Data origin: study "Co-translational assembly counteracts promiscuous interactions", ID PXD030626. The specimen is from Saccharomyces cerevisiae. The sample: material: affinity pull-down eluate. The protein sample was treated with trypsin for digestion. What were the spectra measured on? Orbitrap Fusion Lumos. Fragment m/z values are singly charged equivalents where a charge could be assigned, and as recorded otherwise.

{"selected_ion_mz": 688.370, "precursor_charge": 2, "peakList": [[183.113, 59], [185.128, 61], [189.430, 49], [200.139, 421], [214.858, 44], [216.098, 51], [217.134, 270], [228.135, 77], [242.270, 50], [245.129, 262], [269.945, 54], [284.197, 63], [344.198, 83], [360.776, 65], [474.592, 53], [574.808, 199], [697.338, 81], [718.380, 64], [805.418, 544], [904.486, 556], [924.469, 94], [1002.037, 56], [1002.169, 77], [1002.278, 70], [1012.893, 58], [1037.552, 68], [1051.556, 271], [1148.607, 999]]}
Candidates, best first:
#1 NIPFVSQNSTLR - 90%
Modified residues: none | Elemental formula: C60H98N18O19 | Intensity explained: 79% | Observed mass: 1374.725 Da | Order not shown by the fragments: N1-I2, Q7-R12
Peak assignments:
y10	1148.61
y8	904.49
y7	805.42
a2	200.14
y9	1051.56
internal PF-CO	217.13
internal PF	245.13
y10²⁺	574.81
internal PFV	344.20
b2	228.14
y6	718.38
internal SQ	216.10